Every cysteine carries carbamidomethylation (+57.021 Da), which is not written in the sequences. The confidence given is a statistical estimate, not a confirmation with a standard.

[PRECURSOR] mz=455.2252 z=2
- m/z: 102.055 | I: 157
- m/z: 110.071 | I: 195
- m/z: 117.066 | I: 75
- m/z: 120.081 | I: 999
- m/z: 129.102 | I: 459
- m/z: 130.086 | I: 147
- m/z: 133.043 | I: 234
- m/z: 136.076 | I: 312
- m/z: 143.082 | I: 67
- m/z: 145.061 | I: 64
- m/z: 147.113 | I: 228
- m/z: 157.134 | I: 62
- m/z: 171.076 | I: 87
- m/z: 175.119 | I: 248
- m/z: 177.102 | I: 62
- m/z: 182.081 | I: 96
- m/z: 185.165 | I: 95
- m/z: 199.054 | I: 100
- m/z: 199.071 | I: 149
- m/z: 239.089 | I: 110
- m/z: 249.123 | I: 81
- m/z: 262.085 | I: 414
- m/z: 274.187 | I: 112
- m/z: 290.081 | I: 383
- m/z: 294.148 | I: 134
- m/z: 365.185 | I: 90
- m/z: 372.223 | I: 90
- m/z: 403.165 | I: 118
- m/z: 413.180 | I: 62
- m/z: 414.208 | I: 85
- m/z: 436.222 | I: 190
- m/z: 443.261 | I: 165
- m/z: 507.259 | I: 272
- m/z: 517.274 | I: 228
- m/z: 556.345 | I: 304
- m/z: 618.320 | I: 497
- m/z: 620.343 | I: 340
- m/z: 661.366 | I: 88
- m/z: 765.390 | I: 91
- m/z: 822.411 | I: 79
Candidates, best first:
1) SGFTNEVR, 0.99
Chemical formula: C38H60N12O14; Theoretical neutral mass: 908.4352 Da; Precursor error: +0.7 ppm; Intensity explained: 33%; Cleavages seen: 6 of 7; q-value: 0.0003; Neutral mass: 908.436 Da; Order not fixed by the main ion series: N5-E6
Fragment annotation: imm(E) at 102.055, a2+ at 117.066, imm(F) at 120.081, b2+ at 145.061, y1+ at 175.119, y2+ at 274.187, y4+ at 517.274, y5+ at 618.320, y6+ at 765.390, y7+ at 822.411
Probable second peptide in the scan: CELAAAM[Oxidation]K, 2+, precursor 455.21. Ions: y1+ at 147.113, b2+ at 290.081, y2+ at 294.148, y3+ at 365.185, b3+ at 403.165, y4+ at 436.222, y5+ at 507.259, y6+ at 620.343

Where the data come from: The sample was digested using trypsin. The peptide ions were fragmented by HCD; the mass spectrometer was Orbitrap Exploris 480.